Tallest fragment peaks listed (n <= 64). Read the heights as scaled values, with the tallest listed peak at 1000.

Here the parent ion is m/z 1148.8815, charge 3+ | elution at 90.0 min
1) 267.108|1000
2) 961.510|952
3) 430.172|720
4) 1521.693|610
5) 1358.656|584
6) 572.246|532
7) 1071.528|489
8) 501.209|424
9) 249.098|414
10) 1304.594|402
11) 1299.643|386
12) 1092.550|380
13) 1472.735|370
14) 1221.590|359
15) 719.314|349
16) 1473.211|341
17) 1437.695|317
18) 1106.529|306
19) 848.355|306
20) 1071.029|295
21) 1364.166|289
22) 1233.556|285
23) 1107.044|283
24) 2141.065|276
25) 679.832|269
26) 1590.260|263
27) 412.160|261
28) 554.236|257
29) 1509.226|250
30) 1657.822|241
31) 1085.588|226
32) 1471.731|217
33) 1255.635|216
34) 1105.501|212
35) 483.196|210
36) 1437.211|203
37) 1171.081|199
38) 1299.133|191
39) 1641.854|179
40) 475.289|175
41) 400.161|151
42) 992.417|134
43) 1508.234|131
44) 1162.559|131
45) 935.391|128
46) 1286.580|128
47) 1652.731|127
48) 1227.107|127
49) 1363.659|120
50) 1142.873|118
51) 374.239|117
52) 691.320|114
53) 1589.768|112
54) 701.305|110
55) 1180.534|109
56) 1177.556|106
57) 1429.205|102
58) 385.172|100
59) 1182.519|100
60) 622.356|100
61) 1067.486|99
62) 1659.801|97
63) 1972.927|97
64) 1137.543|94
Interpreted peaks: 374.239 is y3 +NLK; 475.289 is y4 +T; 622.356 is y5 +F; 961.510 is y9; 1092.550 is y10 +M; 1221.590 is y11 +E; 1358.656 is y12 +H; 679.832 is y12++; 1471.731 is y13 +L; 1657.822 is y14 +W; 1972.927 is y17 +SEV; 2141.065 is y19 +PA; 1071.029 is y19++; 1106.529 is y20++ +A; 1227.107 is y22++ +LQ; 1255.635 is y23++ +G; 1299.133 is y24++ +S; 1363.659 is y25++ +E; 1437.211 is y26++ +F; 1472.735 is y27++ +A; 1508.234 is y28++ +A; 1589.768 is y29++ +Y; 267.108 is b2 +EH; 430.172 is b3 +Y; 501.209 is b4 +A; 572.246 is b5 +A; 719.314 is b6 +F; 848.355 is b7 +E; 935.391 is b8 +S; 992.417 is b9 +G; 1105.501 is b10 +L; 1233.556 is b11 +Q; 1304.594 is b12 +A; 249.098 is b2-H2O; 412.160 is b3-H2O; 483.196 is b4-H2O; 554.236 is b5-H2O; 701.305 is b6-H2O; 1286.580 is b12-H2O; 691.320 is a6; 1142.873 is prec-H2O+++; 385.172 is internal PASE; 1071.528 is y19++ iso1; 1299.643 is y24++ iso1; 1364.166 is y25++ iso1; 1590.260 is y29++ iso1
Match: EHYAAFESGLQAPASEVWLHEMPGGQFTNLK - 99%
Calculated monoisotopic mass: 3443.6245 Da | Share of listed intensity explained: 79% | Bonds covered: 21 of 30 | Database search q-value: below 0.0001 | From protein: Pyruvate carboxylase (Pden_4144, A1B9L4) | Protein positions: 810-840 | Taxon: Paracoccus denitrificans | Measured neutral mass: 3443.623 Da | Stretches of unproven order: E1-H2, P13-A14, S15-V17, P23-Q26, N29-K31

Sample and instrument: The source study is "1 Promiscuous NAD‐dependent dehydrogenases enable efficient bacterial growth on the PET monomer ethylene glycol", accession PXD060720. Sample origin: Paracoccus denitrificans SD1. Conditions of this sample: material: cells. The protease here was trypsin. Fragment spectra were generated by HCD and measured on Orbitrap Exploris 480.